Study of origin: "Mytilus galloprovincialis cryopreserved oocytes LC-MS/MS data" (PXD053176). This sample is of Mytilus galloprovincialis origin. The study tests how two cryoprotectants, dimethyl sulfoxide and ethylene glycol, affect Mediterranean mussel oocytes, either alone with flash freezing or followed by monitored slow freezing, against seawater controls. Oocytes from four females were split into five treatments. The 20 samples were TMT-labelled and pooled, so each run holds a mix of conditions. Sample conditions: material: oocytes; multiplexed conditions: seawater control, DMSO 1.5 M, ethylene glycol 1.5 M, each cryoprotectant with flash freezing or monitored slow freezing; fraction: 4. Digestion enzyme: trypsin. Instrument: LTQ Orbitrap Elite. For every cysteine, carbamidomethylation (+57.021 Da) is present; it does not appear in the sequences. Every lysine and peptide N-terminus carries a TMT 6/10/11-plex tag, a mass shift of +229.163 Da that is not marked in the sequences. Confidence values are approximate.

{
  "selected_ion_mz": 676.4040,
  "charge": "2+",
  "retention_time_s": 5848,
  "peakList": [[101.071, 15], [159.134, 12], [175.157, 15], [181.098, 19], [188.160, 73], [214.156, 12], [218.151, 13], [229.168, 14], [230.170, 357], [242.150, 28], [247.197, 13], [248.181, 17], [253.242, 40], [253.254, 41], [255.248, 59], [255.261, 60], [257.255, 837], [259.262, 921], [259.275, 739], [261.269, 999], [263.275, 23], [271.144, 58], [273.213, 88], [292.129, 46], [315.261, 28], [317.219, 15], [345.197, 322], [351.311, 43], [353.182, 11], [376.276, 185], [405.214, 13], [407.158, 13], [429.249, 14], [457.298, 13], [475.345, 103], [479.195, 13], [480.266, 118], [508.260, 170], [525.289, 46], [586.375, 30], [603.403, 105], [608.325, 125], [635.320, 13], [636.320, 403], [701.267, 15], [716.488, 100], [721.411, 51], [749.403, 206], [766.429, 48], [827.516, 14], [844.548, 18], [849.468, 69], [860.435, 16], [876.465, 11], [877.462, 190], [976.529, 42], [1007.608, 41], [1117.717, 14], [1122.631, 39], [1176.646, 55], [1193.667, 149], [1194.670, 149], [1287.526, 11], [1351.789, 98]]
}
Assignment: DYQLQVK
Chance of being right: 80%
Next best: DYQIQVK (20%)
I/L variants: identical fragment masses.
Observed mass: 1350.793 Da
Fragment annotation (first sequence): {"b3": 636.320, "cleaved tag": 230.170, "b1": 345.197, "b4": 749.403, "b5": 877.462, "y1": 376.276, "b2": 508.260, "a3": 608.325, "a2": 480.266, "y3": 603.403, "y2": 475.345, "y4": 716.488, "a5": 849.468, "a4": 721.411, "b6": 976.529, "y6": 1007.608, "y3-NH3": 586.375, "y5": 844.548, "b5-NH3": 860.435, "Imm-Q": 101.071, "y5-NH3": 827.516, "internal-YQL": 405.214}